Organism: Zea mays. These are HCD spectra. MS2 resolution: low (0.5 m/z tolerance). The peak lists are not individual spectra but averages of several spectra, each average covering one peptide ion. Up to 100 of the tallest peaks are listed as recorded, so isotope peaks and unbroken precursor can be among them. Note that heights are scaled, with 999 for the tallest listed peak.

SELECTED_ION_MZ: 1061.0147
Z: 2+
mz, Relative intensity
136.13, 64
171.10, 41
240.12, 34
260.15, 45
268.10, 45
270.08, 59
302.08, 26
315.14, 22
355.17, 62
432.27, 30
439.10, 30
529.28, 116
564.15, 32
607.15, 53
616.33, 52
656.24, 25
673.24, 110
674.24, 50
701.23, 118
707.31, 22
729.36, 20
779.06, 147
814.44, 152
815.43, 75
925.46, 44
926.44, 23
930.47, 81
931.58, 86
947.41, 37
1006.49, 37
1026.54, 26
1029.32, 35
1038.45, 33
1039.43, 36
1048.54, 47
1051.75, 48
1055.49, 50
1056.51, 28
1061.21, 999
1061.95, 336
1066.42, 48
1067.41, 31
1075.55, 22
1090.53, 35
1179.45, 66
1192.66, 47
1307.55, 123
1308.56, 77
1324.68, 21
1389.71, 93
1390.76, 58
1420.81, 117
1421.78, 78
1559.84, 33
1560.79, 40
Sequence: FDWDHPMHLQPTSPTAIK (secure)
Mods: none
Formula: C97H141N25O27S
Calculated monoisotopic mass: 2120.0149 Da
Intensity explained: 37%
Order taken from the database: F1-D4, P6-M7, P11-T12, T15-A16, I17-K18
Peak assignments:
mz,ion
260.15,y2
432.27,y4
529.28,y5
616.33,y6
814.44,y8
1055.49,y10
1192.66,y11
1420.81,y13
564.15,b4
701.23,b5
1066.42,b8
1179.45,b9
1307.55,b10
931.58,b16++
925.46,y9-NH3
673.24,a5
1051.75,precursor-H2O++
815.43,y8 13C
926.44,y9-NH3 13C
1056.51,y10 13C
1067.41,b8 13C
1308.56,b10 13C
1421.78,y13 13C